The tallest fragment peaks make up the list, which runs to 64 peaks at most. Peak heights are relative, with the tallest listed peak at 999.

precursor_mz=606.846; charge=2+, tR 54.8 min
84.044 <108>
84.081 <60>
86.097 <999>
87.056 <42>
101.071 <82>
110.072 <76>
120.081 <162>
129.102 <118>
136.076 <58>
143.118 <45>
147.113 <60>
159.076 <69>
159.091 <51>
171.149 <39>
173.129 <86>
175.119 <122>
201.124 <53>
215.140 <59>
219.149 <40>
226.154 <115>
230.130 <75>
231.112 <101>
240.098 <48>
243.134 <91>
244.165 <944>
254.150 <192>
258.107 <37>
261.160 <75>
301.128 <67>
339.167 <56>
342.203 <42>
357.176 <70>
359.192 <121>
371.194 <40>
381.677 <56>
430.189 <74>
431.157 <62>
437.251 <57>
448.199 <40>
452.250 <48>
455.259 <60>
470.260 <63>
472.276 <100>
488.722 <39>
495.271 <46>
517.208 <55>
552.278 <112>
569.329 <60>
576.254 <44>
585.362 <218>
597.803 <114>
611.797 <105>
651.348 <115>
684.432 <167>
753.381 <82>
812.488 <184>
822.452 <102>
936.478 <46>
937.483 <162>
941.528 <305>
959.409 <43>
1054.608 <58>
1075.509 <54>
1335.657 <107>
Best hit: ASIEQVILDPK
Est. probability: 0.99
Mods: none | Theoretical neutral mass: 1211.6762 Da | Bonds covered: 9 of 10 | Taxon: Sordaria macrospora | Measured neutral mass: 1211.677 Da
Annotated peaks: immonium L/I = 86.097, y2 = 244.165, y8 = 941.528, y5 = 585.362, b3-H2O = 254.150, y7 = 812.488, y6 = 684.432, y3 = 359.192, y1-H2O = 129.102, y2-H2O = 226.154, immonium E-H2O = 84.044, y4 = 472.276, internal-IE = 243.134, internal-SI-CO = 173.129, immonium Q = 101.071, internal-EQV = 357.176, b2 = 159.076, internal-IEQV = 470.260, y1 = 147.113, immonium K-NH3 = 84.081, internal-IE-CO = 215.140, y9 = 1054.608, internal-EQV-H2O = 339.167, internal-SI = 201.124, internal-EQ-H2O = 240.098, internal-ILD = 342.203, internal-IEQ = 371.194, internal-EQ = 258.107

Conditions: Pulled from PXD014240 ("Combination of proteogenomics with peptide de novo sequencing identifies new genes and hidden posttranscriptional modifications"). Sample origin: Sordaria macrospora. The sample: strain: R19027 (wild type); genotype: wild type; genome: PRJNA391581; material: mycelium; time: 7 days; medium: BMM liquid medium; method: trypsin digestion, pH 8. Protease for the digest: trypsin.